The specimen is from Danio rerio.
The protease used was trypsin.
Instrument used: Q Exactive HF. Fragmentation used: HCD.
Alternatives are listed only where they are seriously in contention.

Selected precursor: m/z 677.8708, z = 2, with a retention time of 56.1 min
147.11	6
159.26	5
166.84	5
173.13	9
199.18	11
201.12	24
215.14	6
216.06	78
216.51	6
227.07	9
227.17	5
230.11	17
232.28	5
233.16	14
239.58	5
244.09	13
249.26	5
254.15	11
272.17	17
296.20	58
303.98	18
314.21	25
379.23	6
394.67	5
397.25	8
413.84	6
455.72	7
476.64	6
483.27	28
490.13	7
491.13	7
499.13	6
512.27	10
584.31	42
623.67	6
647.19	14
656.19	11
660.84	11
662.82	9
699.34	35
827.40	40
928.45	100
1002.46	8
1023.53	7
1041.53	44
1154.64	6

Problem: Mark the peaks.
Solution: y(2) +PR 272.17 | y(4) +PN 483.27 | y(5) +T 584.31 | y(6) +D 699.34 | y(7) +Q 827.40 | y(8) +T 928.45 | y(9) +L 1041.53 | b(2) +LS 201.12 | b(3) +I 314.21 | y(8)-18^2 455.72 | y(9)-18 1023.53 | y(9)-18^2 512.27 | b(3)-18 296.20 | a(2) 173.13 | internal IL-28 199.18 | internal LT 215.14 | internal IL 227.17 | internal TQ 230.11 | internal QD 244.09

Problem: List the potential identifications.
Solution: LSILTQDTPNPR (confidence 99%)

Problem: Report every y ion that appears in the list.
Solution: y2, y4, y5, y6, y7, y8 and y9.